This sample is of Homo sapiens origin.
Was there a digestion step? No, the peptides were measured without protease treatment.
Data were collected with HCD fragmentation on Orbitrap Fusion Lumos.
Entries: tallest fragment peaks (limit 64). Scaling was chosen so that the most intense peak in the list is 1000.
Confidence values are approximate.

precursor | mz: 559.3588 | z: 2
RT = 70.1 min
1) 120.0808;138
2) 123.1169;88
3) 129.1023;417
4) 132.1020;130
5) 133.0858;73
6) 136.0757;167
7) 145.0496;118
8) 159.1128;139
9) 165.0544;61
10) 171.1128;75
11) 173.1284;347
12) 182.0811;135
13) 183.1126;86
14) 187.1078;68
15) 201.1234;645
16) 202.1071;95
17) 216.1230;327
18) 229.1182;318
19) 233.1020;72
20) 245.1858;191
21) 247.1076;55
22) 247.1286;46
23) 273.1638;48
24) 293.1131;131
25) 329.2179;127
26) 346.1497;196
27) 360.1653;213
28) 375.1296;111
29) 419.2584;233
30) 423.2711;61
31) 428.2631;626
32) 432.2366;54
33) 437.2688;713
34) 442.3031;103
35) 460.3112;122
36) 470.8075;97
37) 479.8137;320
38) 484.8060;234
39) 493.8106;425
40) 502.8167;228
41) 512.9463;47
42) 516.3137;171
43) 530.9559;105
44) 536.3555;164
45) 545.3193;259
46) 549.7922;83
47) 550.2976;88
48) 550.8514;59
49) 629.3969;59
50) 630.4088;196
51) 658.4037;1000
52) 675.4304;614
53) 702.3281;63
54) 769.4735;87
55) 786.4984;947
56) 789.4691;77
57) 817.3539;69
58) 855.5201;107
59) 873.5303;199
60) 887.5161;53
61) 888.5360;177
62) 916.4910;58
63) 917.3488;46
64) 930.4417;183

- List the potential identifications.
  RQFLLKSLI
Estimated confidence: 0.99

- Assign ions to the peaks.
  immonium F (120.0808), y1 (132.1020), int. SL-CO (173.1284), int. SL-H2O (183.1126), int. SL (201.1234), y2 (245.1858), b4 2+ (273.1638), int. LKS (329.2179), b7-H2O 2+ (428.2631), b3 (432.2366), b7 2+ (437.2688), y4-H2O (442.3031), y4 (460.3112), b8-H2O 2+ (484.8060), b8 2+ (493.8106), b4 (545.3193), a5 (630.4088), b5 (658.4037), b6-NH3 (769.4735), b6 (786.4984), b7-H2O (855.5201), b7 (873.5303)

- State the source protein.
  Protein prenyltransferase alpha subunit repeat-containing protein 1 (PTAR1, Q7Z6K3), residues 240 to 248.